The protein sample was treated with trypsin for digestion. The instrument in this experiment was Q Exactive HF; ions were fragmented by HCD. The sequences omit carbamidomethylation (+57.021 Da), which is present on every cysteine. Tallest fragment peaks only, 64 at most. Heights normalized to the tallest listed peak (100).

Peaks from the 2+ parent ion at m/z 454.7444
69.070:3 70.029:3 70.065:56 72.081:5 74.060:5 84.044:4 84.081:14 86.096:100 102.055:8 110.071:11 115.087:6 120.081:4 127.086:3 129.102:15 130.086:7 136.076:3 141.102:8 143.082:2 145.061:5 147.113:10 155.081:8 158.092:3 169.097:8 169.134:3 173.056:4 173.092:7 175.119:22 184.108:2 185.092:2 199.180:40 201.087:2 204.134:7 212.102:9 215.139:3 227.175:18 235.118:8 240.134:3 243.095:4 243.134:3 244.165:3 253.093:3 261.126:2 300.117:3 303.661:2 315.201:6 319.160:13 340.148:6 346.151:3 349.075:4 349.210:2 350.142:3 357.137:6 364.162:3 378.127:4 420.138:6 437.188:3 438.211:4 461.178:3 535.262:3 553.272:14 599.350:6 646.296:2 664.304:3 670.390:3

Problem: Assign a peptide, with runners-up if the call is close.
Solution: ILEPHN[Deamidated]GK (0.99)

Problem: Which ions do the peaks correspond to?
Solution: {"86.096": "imm(L/I)", "70.065": "imm(P)", "199.180": "a2", "227.175": "b2", "129.102": "y1-H2O", "84.081": "imm(K-NH3)", "553.272": "y5", "319.160": "y3", "110.071": "imm(H)", "147.113": "y1", "235.118": "internal-PH", "102.055": "imm(E)", "130.086": "y1-NH3", "204.134": "y2", "145.061": "internal-N[Deamidated]G-CO", "84.044": "imm(E-H2O)", "438.211": "y4-H2O", "173.056": "internal-N[Deamidated]G", "215.139": "internal-LE-CO", "243.134": "internal-LE", "664.304": "y6-H2O", "346.151": "internal-EPH-H2O", "364.162": "internal-EPH", "253.093": "internal-HN[Deamidated]"}

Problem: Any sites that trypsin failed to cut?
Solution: No.

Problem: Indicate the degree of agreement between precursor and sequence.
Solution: From the calculated m/z, 454.7454, an error of -2.3 ppm follows.